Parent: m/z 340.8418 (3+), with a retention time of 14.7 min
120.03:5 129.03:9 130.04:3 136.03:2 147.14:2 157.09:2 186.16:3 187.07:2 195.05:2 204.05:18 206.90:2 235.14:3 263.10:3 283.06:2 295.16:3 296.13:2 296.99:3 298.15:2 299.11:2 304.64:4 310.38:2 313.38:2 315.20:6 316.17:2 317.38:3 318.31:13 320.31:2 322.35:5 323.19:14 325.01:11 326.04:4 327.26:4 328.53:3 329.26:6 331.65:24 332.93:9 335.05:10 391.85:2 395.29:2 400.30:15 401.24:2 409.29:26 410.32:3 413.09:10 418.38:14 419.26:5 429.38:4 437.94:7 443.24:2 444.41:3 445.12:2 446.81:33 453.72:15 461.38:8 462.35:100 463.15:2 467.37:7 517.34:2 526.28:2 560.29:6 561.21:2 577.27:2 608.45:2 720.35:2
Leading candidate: PSNNFKEGK (confident, 99%)
Modifications: none
Calculated monoisotopic mass: 1019.5036 Da
Precursor error: -0.0 ppm
Intensity explained: 48%
Neutral mass: 1019.504 Da
Stretches of unproven order: S2-N4, G8-K9
Ion assignments: 204.05 y2, 332.93 y3, 304.64 y5²⁺, 462.35 y8²⁺, 413.09 b4, 560.29 b5, 409.29 b7²⁺, 129.03 y1-H2O, 400.30 b7-H2O²⁺, 453.72 y8-NH3²⁺ or y8-H2O²⁺, 335.05 prec-H2O³⁺, 120.03 imm. F, 561.21 b5+i

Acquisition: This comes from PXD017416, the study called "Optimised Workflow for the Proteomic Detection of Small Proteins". Sample conditions: organism: Bacillus subtilis; strain: 168 trp+; material: cells; extract: Arg-C digest; method: LTQ Orbitrap Elite, CID. Fragmentation = CID. Low-resolution MS/MS; allow 0.5 m/z on fragment masses.